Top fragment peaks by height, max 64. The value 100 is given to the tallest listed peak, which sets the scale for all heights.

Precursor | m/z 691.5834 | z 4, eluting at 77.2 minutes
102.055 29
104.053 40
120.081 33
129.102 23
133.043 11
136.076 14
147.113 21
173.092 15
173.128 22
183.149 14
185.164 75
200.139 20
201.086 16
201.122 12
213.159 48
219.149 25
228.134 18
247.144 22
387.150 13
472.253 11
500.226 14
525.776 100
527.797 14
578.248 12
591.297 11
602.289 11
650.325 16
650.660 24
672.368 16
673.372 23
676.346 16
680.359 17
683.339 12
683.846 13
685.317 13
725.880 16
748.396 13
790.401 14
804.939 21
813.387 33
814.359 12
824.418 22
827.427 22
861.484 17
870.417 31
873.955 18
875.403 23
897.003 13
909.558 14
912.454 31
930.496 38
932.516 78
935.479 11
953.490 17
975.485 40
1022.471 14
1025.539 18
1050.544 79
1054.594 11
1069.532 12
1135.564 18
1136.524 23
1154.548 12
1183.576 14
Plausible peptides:
#1 AEDAINAEPLC[+57.0215]EVAYNNKEGIDLSK | 0.90
Formula: C117H187N31O44S | Precursor error: -0.9 ppm | Explained intensity: 21% | Bonds covered: 9 of 24 | Observed mass: 2762.304 Da | Residues the ladder does not order: A1-E2, D3-A4, I5-A7, P9-L10, A14-S24
Peak assignments:
102.055 29 imm(E)
104.053 40 none
120.081 33 none
129.102 23 y1-H2O
133.043 11 imm(C(cam))
136.076 14 imm(Y)
147.113 21 y1
173.092 15 a2
173.128 22 none
183.149 14 none
185.164 75 none
200.139 20 none
201.086 16 b2
201.122 12 none
213.159 48 none
219.149 25 none
228.134 18 none
247.144 22 none
387.150 13 b4
472.253 11 none
500.226 14 none
525.776 100 none
527.797 14 none
578.248 12 none
591.297 11 none
602.289 11 none
650.325 16 none
650.660 24 y17(3+)
672.368 16 none
673.372 23 none
676.346 16 y12(2+)
680.359 17 none
683.339 12 none
683.846 13 none
685.317 13 b7
725.880 16 y13(2+)
748.396 13 none
790.401 14 y14(2+)
804.939 21 none
813.387 33 none
814.359 12 b8
824.418 22 none
827.427 22 none
861.484 17 none
870.417 31 y15(2+)
873.955 18 none
875.403 23 none
897.003 13 none
909.558 14 none
912.454 31 none
930.496 38 none
932.516 78 none
935.479 11 none
953.490 17 none
975.485 40 y17(2+)
1022.471 14 none
1025.539 18 none
1050.544 79 none
1054.594 11 none
1069.532 12 none
1135.564 18 none
1136.524 23 none
1154.548 12 none
1183.576 14 none
Probable co-eluting peptide: SLNNQFASFIDK/2 at m/z 692.35, with b2 201.122, y6 680.359, y7 827.427, y9 1069.532, y10 1183.576

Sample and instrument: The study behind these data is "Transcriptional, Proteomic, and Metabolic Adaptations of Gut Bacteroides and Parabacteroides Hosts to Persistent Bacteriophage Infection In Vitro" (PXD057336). Enzymatic digestion was performed using trypsin. Recorded with HCD fragmentation (instrument: Orbitrap Exploris 480).